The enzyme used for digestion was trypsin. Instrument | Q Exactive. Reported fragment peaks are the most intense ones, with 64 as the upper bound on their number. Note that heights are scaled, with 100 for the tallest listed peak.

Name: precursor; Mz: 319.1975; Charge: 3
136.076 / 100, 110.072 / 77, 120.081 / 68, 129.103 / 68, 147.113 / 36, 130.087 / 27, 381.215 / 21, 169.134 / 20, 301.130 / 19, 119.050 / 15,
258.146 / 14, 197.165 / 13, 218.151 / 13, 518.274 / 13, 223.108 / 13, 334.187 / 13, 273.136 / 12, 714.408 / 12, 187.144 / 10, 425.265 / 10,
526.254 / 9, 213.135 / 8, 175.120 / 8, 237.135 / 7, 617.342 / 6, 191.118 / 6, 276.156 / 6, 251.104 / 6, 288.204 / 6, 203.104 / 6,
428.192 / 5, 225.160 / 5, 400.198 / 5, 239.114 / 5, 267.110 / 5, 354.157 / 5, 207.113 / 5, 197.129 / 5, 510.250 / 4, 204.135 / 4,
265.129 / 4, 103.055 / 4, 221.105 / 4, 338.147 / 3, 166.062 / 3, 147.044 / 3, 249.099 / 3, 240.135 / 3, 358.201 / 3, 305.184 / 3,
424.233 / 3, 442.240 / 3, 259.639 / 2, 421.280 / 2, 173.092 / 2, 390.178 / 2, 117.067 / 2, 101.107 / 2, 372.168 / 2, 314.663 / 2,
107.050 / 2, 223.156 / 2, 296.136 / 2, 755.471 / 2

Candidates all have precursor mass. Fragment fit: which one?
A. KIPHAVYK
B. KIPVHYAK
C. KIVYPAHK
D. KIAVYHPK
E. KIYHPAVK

It is B, KIPVHYAK. b and y ions that find a matching peak: 2 for A, 6 for B, 1 for C, 2 for D and 1 for E.

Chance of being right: 99%
Annotation:
101.107	a1
110.072	Imm-H
129.103	y1-H2O
130.087	y1-NH3
136.076	Imm-Y
147.113	y1
169.134	internal-PV-CO
197.129	internal-PV
218.151	y2
225.160	b2-NH3
237.135	internal-VH
259.639	y4^2
273.136	internal-HY-CO
301.130	internal-HY
334.187	internal-PVH
372.168	internal-HYA
381.215	y3
400.198	internal-VHY
421.280	b4-NH3
518.274	y4
617.342	y5